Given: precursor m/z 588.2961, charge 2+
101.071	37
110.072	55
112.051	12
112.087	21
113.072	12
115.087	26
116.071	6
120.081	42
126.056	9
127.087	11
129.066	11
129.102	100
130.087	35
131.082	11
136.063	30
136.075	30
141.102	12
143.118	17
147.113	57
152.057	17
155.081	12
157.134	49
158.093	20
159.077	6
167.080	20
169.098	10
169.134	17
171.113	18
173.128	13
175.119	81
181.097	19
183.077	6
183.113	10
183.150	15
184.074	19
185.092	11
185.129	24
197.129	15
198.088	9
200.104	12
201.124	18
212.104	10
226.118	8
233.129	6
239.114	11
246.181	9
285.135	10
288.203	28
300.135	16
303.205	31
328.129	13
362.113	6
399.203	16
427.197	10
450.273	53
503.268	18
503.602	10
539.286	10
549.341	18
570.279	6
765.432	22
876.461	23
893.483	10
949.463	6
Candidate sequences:
* LAQS[+79.9663]FVFGVK | 99%
Calculated monoisotopic mass: 1174.5788 Da
Taxon: Neurospora crassa
Measured neutral mass: 1174.578 Da
Order not fixed by the main ion series: L1-A2, Q3-F5
Annotation: 101.07 (Q immonium) | 120.08 (F immonium) | 129.10 (y1-H2O) | 130.09 (y1-NH3) | 147.11 (y1) | 157.13 (a2) | 185.13 (b2) | 246.18 (y2) | 303.21 (y3) | 450.27 (y4) | 549.34 (y5) | 765.43 (y7-H3PO4) | 893.48 (y8-H3PO4)

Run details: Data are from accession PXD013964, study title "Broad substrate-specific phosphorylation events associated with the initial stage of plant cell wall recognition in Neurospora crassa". The sample was prepared from Neurospora crassa. Sample conditions: strain: FGSC 2489; genotype: wild type; medium: Vogel's salts, pre-grown on 2% sucrose; treatment: D-xylose; dose: 2 mM; time: 2 minute; extract: IMAC phosphopeptide enrichment. Proteins were cut into peptides with trypsin. The mass spectrometer used for acquisition was Q Exactive.